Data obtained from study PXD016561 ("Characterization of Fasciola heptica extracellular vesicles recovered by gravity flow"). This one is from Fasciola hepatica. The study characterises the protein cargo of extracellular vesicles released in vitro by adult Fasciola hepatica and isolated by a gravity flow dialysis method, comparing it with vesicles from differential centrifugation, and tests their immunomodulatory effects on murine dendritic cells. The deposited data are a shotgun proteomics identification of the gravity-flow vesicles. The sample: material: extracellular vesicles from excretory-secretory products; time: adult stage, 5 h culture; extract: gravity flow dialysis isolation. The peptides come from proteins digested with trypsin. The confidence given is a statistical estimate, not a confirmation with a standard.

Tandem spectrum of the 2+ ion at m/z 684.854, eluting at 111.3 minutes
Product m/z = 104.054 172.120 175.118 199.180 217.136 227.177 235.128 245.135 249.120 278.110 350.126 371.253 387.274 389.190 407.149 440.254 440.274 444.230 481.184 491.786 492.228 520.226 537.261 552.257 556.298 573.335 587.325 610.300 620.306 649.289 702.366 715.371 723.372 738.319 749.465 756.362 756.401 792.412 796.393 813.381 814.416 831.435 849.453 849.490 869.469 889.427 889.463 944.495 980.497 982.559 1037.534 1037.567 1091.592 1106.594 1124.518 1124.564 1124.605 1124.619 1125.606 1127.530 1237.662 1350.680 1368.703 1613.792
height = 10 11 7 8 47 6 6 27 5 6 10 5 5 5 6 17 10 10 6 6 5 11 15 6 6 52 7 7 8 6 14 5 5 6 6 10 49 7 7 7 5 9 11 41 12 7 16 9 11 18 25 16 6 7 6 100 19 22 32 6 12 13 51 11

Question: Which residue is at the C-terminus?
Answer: Arginine, symbol R.

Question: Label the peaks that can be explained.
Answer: y1 +R at 175.118, y3 +IV at 387.274, y5 +GE at 573.335, y7 +YL at 849.490, y9 +GM at 1037.534, y10 +S at 1124.564, y11 +I at 1237.662, b2 +MI at 245.135, b4 +SG at 389.190, b5 +M at 520.226, y5-NH3 at 556.298, a2 at 217.136, a5 at 492.228, parent at 1368.703, imm M at 104.054

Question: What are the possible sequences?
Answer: MISGMYLGEIVR
ID confidence: 99%

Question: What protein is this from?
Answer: Phosphotransferase (D915_000577, A0A4E0RNQ8), residues 343 to 354.